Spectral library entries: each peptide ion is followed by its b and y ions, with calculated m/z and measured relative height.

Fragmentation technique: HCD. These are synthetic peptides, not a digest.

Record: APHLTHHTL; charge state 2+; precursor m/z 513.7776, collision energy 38
132.102 170 y1
169.097 398 b2
233.150 559 y2
306.156 757 b3
370.208 999 y3
397.706 120 b7++
419.240 189 b4
429.733 450 y7++
448.230 99 b8++
478.259 189 y8++
507.267 316 y4
520.288 136 b5
608.315 524 y5
657.347 400 b6
721.399 431 y6
794.406 44 b7
858.458 406 y7
955.511 38 y8

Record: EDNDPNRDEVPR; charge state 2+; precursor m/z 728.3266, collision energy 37
175.119 76 y1
245.077 13 b2
272.172 105 y2
371.240 100 y3
386.209 25 y6++
491.757 999 y8++
500.283 144 y4
606.292 119 y10++
615.310 36 y5
663.805 17 y11++
841.344 29 b7
956.370 57 b8
1085.413 92 b9
1184.481 35 b10

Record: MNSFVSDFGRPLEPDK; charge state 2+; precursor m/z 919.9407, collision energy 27
147.113 187 y1
246.091 221 b2
262.140 44 y2
333.123 248 b3
359.193 999 y3
480.191 184 b4
488.235 97 y4
579.260 96 b5
630.815 43 y11++
666.292 28 b6
680.349 73 y12++
698.372 248 y6
753.883 134 y13++
781.319 86 b7
797.399 284 y14++
854.420 174 y15++
985.408 27 b9
1058.563 364 y9
1141.510 244 b10
1173.590 187 y10
1260.622 716 y11
1351.646 112 b12
1359.690 331 y12
1480.689 704 b13
1506.759 56 y13
1593.791 80 y14
1692.769 96 b15

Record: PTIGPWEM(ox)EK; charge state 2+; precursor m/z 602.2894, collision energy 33
147.113 187 y1
199.108 999 b2
276.155 44 y2
312.192 70 b3
369.213 120 b4
418.186 181 y6++
423.191 187 y3
446.697 81 y7++
503.239 28 y8++
552.233 140 y4
652.345 21 b6
738.313 88 y5
835.365 396 y6
892.387 820 y7
1005.471 382 y8
1106.519 248 y9